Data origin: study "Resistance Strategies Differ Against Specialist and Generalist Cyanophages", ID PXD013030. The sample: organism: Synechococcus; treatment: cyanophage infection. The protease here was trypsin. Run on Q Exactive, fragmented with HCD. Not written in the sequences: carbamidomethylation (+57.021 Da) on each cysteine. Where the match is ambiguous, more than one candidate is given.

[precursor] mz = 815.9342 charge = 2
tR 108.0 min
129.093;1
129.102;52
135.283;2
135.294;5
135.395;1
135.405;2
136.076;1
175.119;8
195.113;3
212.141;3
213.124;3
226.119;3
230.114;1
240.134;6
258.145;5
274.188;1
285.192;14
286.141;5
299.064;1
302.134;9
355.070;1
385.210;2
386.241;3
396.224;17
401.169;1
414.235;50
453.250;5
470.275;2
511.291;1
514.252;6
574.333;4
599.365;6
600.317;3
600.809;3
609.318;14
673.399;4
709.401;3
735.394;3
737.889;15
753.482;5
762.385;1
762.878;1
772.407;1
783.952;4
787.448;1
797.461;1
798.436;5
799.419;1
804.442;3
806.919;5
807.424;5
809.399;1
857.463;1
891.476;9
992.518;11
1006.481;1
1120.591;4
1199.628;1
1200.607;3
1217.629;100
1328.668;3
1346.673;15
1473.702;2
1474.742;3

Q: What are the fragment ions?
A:
  175.119 y1+ +R
  274.188 y2+ +V
  574.333 y5+ +NSV
  673.399 y6+ +V
  804.442 y7+ +M
  891.476 y8+ +S
  992.518 y9+ +T
  1217.629 y11+ +PQ
  609.318 y11++
  1346.673 y12+ +E
  737.889 y13++ +K
  285.192 b3+ +GVK
  414.235 b4+ +E
  511.291 b5+ +P
  1199.628 y11-H2O+
  1200.607 y11-NH3+
  600.317 y11-H2O++
  600.809 y11-NH3++
  1328.668 y12-H2O+
  396.224 b4-H2O+
  129.102 a2+
  386.241 a4+
  807.424 precursor-NH3++
  226.119 PQ internal
  230.114 QT internal
  240.134 KE-H2O internal
  258.145 KE internal

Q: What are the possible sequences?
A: GVKEPQTSMVNSVVR
ID confidence: 0.99
Other possibilities: none close

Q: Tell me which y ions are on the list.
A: y1, y2, y5, y6, y7, y8, y9, y11, y12 and y13.

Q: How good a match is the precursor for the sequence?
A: We calculate m/z 815.9327, so the error is +1.8 ppm.

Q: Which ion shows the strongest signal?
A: m/z 1217.629 is y11+: the last 11 residues (PQTSMVNSVVR), charge 1+.

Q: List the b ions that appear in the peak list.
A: b3, b4 and b5.